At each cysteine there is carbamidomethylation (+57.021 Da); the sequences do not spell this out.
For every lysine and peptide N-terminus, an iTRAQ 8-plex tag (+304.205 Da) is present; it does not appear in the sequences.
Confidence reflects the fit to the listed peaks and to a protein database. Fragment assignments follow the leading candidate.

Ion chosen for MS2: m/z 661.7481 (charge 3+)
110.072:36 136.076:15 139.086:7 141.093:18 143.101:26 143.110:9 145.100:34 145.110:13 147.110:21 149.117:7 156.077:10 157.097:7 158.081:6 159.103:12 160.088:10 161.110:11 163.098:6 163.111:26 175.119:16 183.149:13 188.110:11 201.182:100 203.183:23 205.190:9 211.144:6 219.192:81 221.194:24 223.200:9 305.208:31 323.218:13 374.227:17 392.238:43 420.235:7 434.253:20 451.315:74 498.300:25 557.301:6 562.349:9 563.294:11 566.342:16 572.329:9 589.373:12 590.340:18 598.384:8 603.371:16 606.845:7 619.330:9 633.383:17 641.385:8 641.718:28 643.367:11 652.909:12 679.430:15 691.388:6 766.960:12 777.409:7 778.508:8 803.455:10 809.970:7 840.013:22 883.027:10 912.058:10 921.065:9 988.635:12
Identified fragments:
b1	434.25
y1	451.32
b3 2+	498.30
b2	563.29
y2	566.34
b5 2+	603.37
b6 2+	652.91
y3	679.43
b8 2+	766.96
y4	778.51
y6	988.64
ID: EEKPIVLDK (confidence 99%)
Chemical formula: C69[13C]21H155N20[15N]3O25; Calculated mass: 1982.2180 Da; Mass error: +2.2 ppm; Cleavages seen: 7 of 8; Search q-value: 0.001; Protein match: Ankyrin-2-like (C7M84_009642, A0A423T6A9)

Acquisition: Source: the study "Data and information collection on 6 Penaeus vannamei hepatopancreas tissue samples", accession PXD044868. Species sampled: Penaeus vannamei. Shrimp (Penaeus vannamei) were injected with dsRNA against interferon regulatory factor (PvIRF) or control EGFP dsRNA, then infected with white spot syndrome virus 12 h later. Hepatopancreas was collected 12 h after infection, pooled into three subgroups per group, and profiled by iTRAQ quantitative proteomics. Proteolysis was carried out with trypsin. Acquisition instrument: Q Exactive HF.